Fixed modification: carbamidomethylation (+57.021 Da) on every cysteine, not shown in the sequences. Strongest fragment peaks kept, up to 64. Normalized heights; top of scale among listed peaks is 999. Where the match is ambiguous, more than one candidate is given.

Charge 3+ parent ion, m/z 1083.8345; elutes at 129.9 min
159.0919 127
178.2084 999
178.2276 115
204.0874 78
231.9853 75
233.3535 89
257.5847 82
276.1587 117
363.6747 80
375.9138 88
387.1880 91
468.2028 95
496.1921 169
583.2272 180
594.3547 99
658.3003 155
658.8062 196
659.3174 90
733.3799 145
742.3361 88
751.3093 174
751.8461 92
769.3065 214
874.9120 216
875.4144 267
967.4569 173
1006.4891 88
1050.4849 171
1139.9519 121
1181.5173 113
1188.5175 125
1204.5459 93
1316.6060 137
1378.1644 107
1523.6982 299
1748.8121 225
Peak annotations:
276.16,y2 +EK
967.46,y8
1523.70,y14
1748.81,y16 +PQ
874.91,y16(2+)
496.19,b4
583.23,b5 +S
769.31,b6 +W
1050.48,b9 +PIA
658.30,b11(2+) +HQ
387.19,y3-H2O
751.31,b6-H2O
742.34,b12-H2O(2+)
1204.55,b22-NH3(2+)
468.20,a4
733.38,int. PIAHQW
159.09,imm. W
658.81,b11(2+) iso1
875.41,y16(2+) iso1
Call: DGWHSWPIAHQWPQGPSTVDAAFSWEEK (90%)
Elemental formula: C151H201N39O43 | Calculated mass: 3248.4740 Da | Matched intensity: 55% | Bonds covered: 9 of 27 | Precursor neutral mass: 3248.482 Da | Order taken from the database: D1-H4, P7-A9, H10-Q11, P13-Q14, G15-D20, A21-E26, E27-K28

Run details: The sample material stems from Macaca mulatta. Conditions of this sample: material: depleted plasma; health: cortical injury of primary motor cortex; time: 14 days after injury (before second infusion). Enzymatic digestion was performed using trypsin. Instrument: Orbitrap Fusion Lumos; fragmentation: HCD.